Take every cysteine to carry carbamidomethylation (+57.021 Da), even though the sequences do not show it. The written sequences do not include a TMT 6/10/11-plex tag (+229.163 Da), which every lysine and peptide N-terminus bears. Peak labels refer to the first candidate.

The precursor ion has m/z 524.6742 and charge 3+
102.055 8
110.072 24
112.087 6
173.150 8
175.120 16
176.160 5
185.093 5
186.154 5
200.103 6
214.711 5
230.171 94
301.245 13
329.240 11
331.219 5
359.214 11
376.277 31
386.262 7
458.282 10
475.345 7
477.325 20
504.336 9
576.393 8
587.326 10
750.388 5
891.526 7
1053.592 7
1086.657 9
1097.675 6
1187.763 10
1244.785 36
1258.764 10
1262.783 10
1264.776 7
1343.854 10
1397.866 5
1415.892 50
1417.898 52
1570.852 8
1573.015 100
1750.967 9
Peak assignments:
ion	m/z
y1 +K	376.277
y2 +V	475.345
b1 +V	329.240
b2 +G	386.262
b6	1097.675
a1	301.245
E immonium	102.055
tag ion	230.171
Candidates, best first:
- VGPEQKVK, 90%
Calculated monoisotopic mass: 1571.0015 Da
Intensity explained: 27%
Bond coverage: 4 of 7
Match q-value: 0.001
From protein: Vacuolar protein sorting-associated protein 16 homolog (VPS16, Q9H269)
Protein's organism: Homo sapiens
Observed mass: 1571.001 Da
Residues the ladder does not order: P3-K6

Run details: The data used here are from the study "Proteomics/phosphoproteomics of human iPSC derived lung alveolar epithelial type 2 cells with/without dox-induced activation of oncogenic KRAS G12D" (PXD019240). Organism(s): Homo sapiens. Recorded for this sample: strain: iPSC line with NKX2-1 GFP and SFTPC tdTomato reporters; material: iPSC-derived alveolar epithelial type 2 cells; genotype: doxycycline-inducible KRAS G12D in AAVS1; extract: whole proteome; tmt mix: doxycycline vs vehicle. The digest was prepared with trypsin. Mass spectrometer: Q Exactive HF-X. The software merged each recognised isotope cluster into one peak at charge 1.